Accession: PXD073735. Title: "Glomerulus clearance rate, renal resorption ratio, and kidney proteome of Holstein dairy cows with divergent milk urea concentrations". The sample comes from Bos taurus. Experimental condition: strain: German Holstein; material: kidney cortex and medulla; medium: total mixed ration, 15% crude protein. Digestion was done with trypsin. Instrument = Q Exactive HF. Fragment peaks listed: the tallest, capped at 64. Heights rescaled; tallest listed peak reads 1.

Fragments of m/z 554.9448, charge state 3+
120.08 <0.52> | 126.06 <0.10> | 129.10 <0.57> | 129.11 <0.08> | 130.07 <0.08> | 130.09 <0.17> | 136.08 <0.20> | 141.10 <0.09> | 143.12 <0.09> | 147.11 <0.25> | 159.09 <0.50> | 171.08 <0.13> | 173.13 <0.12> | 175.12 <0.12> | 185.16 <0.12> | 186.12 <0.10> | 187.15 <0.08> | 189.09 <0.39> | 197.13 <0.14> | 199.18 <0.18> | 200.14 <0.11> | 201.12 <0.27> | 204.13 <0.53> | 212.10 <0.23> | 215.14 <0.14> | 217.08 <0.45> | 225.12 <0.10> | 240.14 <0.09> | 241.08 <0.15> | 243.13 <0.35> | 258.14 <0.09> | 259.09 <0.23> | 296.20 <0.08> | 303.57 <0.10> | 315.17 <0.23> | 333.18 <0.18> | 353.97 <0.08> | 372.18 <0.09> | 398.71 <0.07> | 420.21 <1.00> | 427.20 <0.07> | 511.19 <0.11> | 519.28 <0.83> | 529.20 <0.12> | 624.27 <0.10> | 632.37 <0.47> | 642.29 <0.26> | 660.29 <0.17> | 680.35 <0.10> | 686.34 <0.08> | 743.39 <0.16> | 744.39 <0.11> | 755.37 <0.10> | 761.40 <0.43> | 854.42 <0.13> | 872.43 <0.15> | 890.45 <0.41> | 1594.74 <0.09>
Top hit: SEWGSLLEELVSEGK
ID confidence: firm, 99%
Formula: C73H115N17O27; Mass error: -1.4 ppm; Backbone bonds with an ion: 10 of 14; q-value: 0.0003; Taxon: Bos taurus; Precursor neutral mass: 1661.813 Da; Order taken from the database: S1-E2, W3-L6
Assignments: {"129.10": "y1-H2O", "130.09": "y1-NH3", "147.11": "y1", "159.09": "imm. W", "173.13": "internal SL-CO", "186.12": "y2-H2O", "189.09": "a2", "201.12": "internal SL", "204.13": "y2", "215.14": "internal LE-CO", "217.08": "b2", "225.12": "internal LE-H2O", "240.14": "internal GSL-H2O", "241.08": "internal EE-H2O", "243.13": "internal LE", "258.14": "internal GSL", "259.09": "internal EE", "315.17": "y3-H2O", "333.18": "y3", "372.18": "internal LEE", "420.21": "y4", "519.28": "y5", "529.20": "b5-H2O", "632.37": "y6", "642.29": "b6-H2O", "660.29": "b6", "743.39": "y7-H2O", "744.39": "y7-NH3", "755.37": "b7-H2O", "761.40": "y7", "872.43": "y8-H2O", "890.45": "y8"}